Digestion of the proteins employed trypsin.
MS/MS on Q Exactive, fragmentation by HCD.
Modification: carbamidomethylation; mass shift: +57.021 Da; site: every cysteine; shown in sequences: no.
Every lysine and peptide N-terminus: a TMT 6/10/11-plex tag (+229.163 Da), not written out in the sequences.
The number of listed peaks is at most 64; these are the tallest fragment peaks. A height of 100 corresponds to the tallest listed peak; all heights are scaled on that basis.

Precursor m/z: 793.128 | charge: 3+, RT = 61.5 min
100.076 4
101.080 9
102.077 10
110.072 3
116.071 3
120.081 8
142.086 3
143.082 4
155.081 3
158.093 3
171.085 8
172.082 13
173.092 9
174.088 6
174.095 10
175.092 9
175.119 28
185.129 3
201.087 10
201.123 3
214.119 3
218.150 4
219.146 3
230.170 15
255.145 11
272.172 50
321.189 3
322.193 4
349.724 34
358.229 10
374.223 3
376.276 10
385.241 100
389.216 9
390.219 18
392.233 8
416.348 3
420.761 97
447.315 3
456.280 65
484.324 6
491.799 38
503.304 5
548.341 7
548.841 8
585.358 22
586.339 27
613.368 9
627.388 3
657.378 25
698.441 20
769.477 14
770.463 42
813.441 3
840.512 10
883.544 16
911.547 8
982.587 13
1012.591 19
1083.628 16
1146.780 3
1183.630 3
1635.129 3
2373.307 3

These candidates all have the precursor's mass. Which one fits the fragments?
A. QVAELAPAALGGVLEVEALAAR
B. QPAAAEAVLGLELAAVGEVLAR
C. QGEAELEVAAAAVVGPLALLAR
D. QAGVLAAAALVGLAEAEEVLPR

Answer: D (QAGVLAAAALVGLAEAEEVLPR).

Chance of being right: 99%
Ion assignments:
158.093: y1-NH3
175.119: y1
214.119: int(AAA)
230.170: cleaved tag
255.145: y2-NH3
272.172: y2
358.229: b1
484.324: y4
585.358: b4
613.368: y5
698.441: b5
769.477: b6
813.441: y7
840.512: b7
911.547: b8
982.587: b9
1183.630: y11